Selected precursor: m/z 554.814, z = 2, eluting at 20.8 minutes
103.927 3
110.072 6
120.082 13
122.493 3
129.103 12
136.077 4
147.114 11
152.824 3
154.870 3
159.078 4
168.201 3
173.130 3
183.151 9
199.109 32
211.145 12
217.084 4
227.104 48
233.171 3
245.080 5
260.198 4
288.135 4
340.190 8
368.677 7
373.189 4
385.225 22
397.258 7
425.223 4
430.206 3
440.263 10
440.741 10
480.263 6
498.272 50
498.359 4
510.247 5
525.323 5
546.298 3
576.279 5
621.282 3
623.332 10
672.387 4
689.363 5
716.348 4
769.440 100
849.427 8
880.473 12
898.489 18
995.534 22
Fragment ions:
m/z 147.114: y1
m/z 260.198: y2
m/z 397.258: y3
m/z 525.323: y4
m/z 672.387: y5
m/z 769.440: y6
m/z 385.225: y6++
m/z 898.489: y7
m/z 995.534: y8
m/z 498.272: y8++
m/z 211.145: b2
m/z 340.190: b3
m/z 849.427: b7
m/z 425.223: b7++
m/z 129.103: y1-H2O
m/z 880.473: y7-H2O
m/z 440.741: y7-H2O++
m/z 183.151: a2
m/z 546.298: prec-NH3++
m/z 199.109: int. PE-CO
m/z 227.104: int. PE
m/z 373.189: int. PFQ
m/z 510.247: int. PFQH
m/z 623.332: int. PFQHL
m/z 110.072: imm(H)
m/z 120.082: imm(F)
Putative peptide: IPEPFQHLK
Match confidence: 99%
Modifications: none
Share of listed intensity explained: 83%
Cleavages seen: 8 of 8
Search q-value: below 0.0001
Protein: Aminotransferase (C3Y92_13280, A0A4P6HN30)
Measured neutral mass: 1107.613 Da
Stretches of unproven order: none

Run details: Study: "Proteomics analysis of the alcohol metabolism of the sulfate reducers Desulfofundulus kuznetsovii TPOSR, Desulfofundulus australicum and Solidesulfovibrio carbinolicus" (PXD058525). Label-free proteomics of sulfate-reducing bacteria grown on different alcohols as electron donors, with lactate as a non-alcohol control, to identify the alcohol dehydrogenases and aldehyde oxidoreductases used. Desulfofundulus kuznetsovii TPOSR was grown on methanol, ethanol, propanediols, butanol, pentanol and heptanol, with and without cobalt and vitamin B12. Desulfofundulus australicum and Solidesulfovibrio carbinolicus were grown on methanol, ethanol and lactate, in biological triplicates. Experimental condition: material: cells; genotype: wild type; treatment: electron donor: ethanol; dose: 20 mM; medium: sulfate basal medium with cobalt and vitamin B12; time: mid-exponential phase. Enzymatic digestion was performed using trypsin. Mass spectrometer Orbitrap Exploris 480, fragmentation HCD.